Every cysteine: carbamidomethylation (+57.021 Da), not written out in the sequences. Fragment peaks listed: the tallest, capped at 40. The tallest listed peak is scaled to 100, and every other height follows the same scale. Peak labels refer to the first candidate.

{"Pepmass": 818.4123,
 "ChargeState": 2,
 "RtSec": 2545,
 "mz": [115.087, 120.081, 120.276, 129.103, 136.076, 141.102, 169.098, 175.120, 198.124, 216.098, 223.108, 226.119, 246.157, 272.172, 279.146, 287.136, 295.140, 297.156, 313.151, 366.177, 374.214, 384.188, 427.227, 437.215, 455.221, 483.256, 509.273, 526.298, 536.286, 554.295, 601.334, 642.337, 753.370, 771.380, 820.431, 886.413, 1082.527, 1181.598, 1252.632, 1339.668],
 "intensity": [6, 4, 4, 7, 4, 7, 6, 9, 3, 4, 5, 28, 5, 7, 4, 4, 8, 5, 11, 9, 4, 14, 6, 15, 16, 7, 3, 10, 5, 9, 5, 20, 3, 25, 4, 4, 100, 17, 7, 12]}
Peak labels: 1082.53 y9 | 226.12 int. PQ | 771.38 y6 | 642.34 y5 | 1181.60 y10 | 455.22 b5 | 437.22 b5-H2O | 384.19 b4 | 1339.67 y12 | 313.15 int. PQS | 526.30 a6 | 554.30 b6 | 175.12 y1 | 366.18 b4-H2O | 295.14 int. PQS-H2O | 141.10 a2 | 483.26 int. PQSAV | 1252.63 y11 | 272.17 y2 | 169.10 b2 | 536.29 b6-H2O | 297.16 b3 | 279.15 b3-H2O | 216.10 int. QS | 886.41 y7 | 287.14 int. QSA | 753.37 y6-H2O | 198.12 int. PQ-CO
Call: APQSAVPVDEPWSPR - 99%
Theoretical neutral mass: 1634.8053 Da | Precursor error: +2.9 ppm | Bonds covered: 10 of 14 | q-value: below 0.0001 | Order not shown by the fragments: A1-P2, P7-V8, P11-S13

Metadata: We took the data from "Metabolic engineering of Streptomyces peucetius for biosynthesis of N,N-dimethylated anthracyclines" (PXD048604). Species: Streptomyces peucetius subsp. caesius. The digest was prepared with trypsin. Fragment spectra were generated by HCD and measured on Q Exactive HF.